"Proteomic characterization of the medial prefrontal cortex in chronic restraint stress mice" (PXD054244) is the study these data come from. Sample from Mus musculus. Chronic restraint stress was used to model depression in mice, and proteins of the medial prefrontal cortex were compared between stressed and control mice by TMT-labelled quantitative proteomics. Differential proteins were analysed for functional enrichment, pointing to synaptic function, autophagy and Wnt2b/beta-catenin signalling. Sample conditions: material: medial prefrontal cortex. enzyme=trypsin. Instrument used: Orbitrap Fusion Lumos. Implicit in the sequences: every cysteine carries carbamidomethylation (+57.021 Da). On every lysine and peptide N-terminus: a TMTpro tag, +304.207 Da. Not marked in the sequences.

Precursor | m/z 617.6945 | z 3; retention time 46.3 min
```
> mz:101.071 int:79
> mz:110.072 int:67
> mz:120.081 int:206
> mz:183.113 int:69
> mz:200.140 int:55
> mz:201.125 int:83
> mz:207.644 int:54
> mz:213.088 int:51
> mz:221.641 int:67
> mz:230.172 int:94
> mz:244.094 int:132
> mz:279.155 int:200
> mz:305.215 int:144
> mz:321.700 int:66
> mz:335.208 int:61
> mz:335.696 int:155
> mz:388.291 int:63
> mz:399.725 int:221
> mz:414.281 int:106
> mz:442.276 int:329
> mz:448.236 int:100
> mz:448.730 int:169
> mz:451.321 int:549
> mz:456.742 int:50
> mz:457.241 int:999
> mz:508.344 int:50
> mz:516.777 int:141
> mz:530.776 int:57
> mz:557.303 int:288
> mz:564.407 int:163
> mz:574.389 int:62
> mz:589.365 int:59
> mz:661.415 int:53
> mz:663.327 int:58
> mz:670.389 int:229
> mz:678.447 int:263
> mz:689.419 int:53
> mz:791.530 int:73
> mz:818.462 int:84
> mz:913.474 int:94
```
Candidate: NHPM(ox)LM(ox)NLLK (confidence 30%)
Identified fragments:
110.072 Imm-H
305.215 tag ion
448.236 b5-H2O 2+
448.730 b5-NH3 2+
451.321 y1
457.241 b5 2+
530.776 b6 2+
564.407 y2
791.530 y4
913.474 b5